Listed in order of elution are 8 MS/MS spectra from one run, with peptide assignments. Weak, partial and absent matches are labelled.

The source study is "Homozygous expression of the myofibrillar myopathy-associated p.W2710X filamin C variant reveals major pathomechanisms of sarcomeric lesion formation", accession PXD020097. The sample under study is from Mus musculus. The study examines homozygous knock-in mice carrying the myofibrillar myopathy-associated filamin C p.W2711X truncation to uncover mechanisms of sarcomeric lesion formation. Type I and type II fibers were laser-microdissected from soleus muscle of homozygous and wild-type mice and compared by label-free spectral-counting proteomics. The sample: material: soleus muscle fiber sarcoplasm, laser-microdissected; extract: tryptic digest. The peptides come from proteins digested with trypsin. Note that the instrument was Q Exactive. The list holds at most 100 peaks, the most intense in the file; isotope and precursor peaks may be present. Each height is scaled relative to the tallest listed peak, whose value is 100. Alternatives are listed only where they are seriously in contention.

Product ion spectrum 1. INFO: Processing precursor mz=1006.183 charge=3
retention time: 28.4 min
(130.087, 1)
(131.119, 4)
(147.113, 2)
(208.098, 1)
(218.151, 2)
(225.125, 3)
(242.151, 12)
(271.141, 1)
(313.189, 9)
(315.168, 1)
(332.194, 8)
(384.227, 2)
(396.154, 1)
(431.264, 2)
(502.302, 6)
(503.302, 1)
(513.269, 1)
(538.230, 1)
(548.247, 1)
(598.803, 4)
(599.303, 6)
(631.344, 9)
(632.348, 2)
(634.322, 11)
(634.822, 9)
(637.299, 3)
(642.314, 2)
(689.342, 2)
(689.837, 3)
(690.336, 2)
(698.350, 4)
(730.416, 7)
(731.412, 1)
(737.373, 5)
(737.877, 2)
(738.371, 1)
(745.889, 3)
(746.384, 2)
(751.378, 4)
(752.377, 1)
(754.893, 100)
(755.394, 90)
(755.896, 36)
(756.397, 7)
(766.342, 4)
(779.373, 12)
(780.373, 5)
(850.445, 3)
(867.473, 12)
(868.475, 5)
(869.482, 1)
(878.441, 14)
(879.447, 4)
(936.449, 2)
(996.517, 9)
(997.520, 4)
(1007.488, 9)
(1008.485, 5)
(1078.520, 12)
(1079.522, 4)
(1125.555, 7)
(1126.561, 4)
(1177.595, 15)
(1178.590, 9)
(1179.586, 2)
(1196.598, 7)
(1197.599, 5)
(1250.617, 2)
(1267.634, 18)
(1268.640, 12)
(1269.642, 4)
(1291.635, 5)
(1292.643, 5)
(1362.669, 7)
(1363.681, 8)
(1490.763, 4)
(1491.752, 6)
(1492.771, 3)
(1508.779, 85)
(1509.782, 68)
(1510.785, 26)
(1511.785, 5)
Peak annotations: 147.11 y1 +K; 218.15 y2 +A; 754.89 y14^2; 1267.63 b12; 1508.78 b14 +QL; 130.09 y1-NH3; 1362.67 y13-H2O; 1363.68 y13-NH3; 745.89 y14-H2O^2; 637.30 b6-H2O; 1250.62 b12-NH3; 1490.76 b14-H2O; 1491.75 b14-NH3; 242.15 internal QL; 315.17 internal SVQ; 746.38 y14-H2O^2 M+1; 755.39 y14^2 M+1; 755.90 y14^2 M+2; 756.40 y14^2 M+3; 1268.64 b12 M+1; 1269.64 b12 M+2; 1509.78 b14 M+1; 1510.79 b14 M+2; 1511.79 b14 M+3
Candidate: DVNPQTSIEPSVQLKC[+57.0215]PGDILQGGQHAK
How sure: uncertain

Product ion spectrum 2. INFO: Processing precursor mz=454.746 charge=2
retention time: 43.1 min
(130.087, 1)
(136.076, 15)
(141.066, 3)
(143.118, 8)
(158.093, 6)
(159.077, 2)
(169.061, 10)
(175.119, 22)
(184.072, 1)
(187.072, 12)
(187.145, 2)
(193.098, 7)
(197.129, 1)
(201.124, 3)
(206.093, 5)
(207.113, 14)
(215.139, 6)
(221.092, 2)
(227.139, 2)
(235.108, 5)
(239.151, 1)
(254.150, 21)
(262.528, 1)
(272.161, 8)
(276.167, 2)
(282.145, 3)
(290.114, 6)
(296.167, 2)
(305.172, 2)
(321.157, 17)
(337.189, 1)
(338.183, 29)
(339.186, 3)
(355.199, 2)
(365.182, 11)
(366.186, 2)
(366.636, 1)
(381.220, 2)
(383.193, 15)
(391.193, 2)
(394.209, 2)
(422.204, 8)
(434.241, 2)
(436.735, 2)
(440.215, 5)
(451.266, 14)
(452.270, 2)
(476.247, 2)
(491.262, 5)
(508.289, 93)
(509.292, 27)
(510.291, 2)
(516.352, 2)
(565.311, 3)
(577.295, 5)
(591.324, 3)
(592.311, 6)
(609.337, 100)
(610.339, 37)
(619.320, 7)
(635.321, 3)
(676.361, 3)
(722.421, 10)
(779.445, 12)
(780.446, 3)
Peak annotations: 175.12 y1 +R; 338.18 y2 +Y; 451.27 y3 +L; 508.29 y4 +G; 609.34 y5 +T; 305.17 y5^2; 722.42 y6 +I; 779.45 y7 +G; 187.07 b2 +EG; 158.09 y1-NH3; 321.16 y2-NH3; 434.24 y3-NH3; 491.26 y4-NH3; 591.32 y5-H2O; 592.31 y5-NH3; 296.17 y5-H2O^2; 381.22 y7-H2O^2; 169.06 b2-H2O; 282.15 b3-H2O; 383.19 b4-H2O; 440.22 b5-H2O; 159.08 a2; 272.16 a3; 187.15 internal IT-CO; 197.13 internal IT-H2O; 215.14 internal IT; 136.08 immonium Y; 339.19 y2 M+1; 452.27 y3 M+1; 509.29 y4 M+1; 510.29 y4 M+2; 610.34 y5 M+1; 780.45 y7 M+1
Candidate: EGITGLYR
How sure: secure

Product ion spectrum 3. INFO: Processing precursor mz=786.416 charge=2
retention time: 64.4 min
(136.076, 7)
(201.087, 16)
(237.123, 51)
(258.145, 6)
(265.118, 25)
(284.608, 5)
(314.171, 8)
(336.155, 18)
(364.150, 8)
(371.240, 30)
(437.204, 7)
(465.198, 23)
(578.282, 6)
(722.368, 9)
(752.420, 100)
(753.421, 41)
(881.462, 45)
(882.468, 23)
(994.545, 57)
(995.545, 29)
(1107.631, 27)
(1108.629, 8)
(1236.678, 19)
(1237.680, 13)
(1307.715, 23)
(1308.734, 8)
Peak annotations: 371.24 y3 +PVR; 752.42 y6 +PFH; 881.46 y7 +E; 994.55 y8 +L; 1107.63 y9 +I; 1236.68 y10 +E; 1307.72 y11 +A; 265.12 b2 +TY; 336.16 b3 +A; 465.20 b4 +E; 578.28 b5 +I; 237.12 a2; 437.20 a4; 201.09 internal AE; 314.17 internal AEI; 364.15 internal YAE; 136.08 immonium Y; 753.42 y6 M+1; 882.47 y7 M+1; 995.55 y8 M+1; 1108.63 y9 M+1; 1237.68 y10 M+1
Candidate: TYAEILEPFHPVR
How sure: secure

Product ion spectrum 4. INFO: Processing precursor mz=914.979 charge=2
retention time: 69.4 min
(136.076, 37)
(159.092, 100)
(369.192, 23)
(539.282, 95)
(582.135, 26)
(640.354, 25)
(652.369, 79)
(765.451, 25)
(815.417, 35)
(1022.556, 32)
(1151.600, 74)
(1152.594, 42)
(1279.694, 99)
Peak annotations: 539.28 y5; 652.37 y6 +L; 765.45 y7 +L; 1022.56 y9 +EQ; 1151.60 y10 +E; 1279.69 y11 +K; 640.35 y11^2; 369.19 b3-H2O; 136.08 immonium Y; 159.09 immonium W; 1152.59 y10 M+1
Candidate: ISWYKEEQLLSTGFK
How sure: probable

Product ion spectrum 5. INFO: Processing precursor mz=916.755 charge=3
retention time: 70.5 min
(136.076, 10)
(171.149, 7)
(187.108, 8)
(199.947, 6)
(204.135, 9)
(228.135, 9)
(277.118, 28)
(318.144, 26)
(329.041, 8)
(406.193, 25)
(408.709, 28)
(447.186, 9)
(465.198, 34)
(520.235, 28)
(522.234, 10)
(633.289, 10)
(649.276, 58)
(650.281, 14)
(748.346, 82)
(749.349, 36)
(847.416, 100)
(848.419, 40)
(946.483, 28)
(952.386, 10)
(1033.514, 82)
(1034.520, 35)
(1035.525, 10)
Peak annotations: 204.14 y2 +GK; 406.19 y4 +SD; 520.24 y5 +N; 649.28 y6 +E; 748.35 y7 +V; 847.42 y8 +V; 946.48 y9 +V; 1033.51 y10 +S; 465.20 b4; 187.11 y2-NH3; 318.14 b3-H2O; 447.19 b4-H2O; 228.14 internal VQ; 277.12 internal FE; 136.08 immonium Y; 650.28 y6 M+1; 749.35 y7 M+1; 848.42 y8 M+1; 1034.52 y10 M+1; 1035.53 y10 M+2
Candidate: STFEISSVQASDEGNYSVVVENSDGK
How sure: probable

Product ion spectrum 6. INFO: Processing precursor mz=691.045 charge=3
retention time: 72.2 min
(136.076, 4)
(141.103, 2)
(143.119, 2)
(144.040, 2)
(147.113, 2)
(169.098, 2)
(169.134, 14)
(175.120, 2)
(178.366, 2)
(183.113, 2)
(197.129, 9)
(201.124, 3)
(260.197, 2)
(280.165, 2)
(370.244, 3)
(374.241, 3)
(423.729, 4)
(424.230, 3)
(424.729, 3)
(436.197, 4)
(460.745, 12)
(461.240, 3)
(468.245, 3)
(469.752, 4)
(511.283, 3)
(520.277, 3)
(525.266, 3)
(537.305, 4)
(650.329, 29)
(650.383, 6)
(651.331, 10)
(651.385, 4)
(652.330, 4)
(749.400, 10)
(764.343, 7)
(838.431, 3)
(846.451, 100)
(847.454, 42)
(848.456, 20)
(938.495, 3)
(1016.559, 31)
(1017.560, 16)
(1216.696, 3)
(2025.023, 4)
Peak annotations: 175.12 y1 +R; 436.20 y3 +TC[+57.0215]; 650.33 y5 +TL; 749.40 y6 +V; 846.45 y7 +P; 423.73 y7^2; 1016.56 y9 +GL; 370.24 b3 +QLK; 468.25 b4-NH3; 838.43 b7-NH3; 938.50 b8-H2O; 469.75 b8-H2O^2; 169.13 internal PV-CO; 183.11 internal TV-H2O; 197.13 internal PV; 201.12 internal TV; 424.23 y7^2 M+1; 424.73 y7^2 M+2; 651.33 y5 M+1; 652.33 y5 M+2; 847.45 y7 M+1; 848.46 y7 M+2; 1017.56 y9 M+1
Candidate: QLKDIEQTVGLPVTLTC[+57.0215]R
How sure: probable

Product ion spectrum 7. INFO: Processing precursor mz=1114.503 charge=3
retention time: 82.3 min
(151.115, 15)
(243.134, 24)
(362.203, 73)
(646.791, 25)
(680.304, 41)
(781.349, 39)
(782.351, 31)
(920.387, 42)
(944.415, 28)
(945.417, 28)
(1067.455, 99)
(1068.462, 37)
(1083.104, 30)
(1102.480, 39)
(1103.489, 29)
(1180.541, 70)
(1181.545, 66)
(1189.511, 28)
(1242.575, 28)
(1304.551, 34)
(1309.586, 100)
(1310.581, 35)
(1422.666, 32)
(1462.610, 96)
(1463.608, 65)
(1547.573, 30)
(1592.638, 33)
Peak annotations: 362.20 y3 +TNK; 680.30 y6 +C[+57.0215]SA; 781.35 y7 +T; 944.42 y8 +Y; 1102.48 y10 +GT; 1189.51 y11 +S; 1304.55 y12 +D; 1462.61 y14 +GT; 920.39 b8; 1067.46 b9 +F; 1180.54 b10 +L; 1309.59 b11 +E; 1422.67 b12 +I; 243.13 internal LE; 782.35 y7 M+1; 945.42 y8 M+1; 1068.46 b9 M+1; 1103.49 y10 M+1; 1181.55 b10 M+1; 1310.58 b11 M+1; 1463.61 y14 M+1
Candidate: FSFHDNTAFLEISQLEGTDSGTYTC[+57.0215]SATNK
How sure: probable

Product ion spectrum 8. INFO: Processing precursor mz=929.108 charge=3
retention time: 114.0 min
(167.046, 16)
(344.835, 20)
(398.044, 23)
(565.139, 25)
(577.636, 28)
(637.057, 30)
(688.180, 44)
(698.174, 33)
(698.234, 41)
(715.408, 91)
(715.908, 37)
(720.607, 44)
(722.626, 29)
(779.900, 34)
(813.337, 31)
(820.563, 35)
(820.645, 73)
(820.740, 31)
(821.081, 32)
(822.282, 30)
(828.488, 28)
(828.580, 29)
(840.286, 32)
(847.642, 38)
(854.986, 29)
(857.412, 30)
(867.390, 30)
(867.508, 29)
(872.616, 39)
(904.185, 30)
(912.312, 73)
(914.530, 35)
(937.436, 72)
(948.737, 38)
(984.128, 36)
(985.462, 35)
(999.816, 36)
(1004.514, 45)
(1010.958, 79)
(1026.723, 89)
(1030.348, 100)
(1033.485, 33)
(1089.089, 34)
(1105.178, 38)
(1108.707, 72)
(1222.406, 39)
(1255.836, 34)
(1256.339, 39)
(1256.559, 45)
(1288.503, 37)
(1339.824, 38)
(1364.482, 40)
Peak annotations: -
Candidate: none found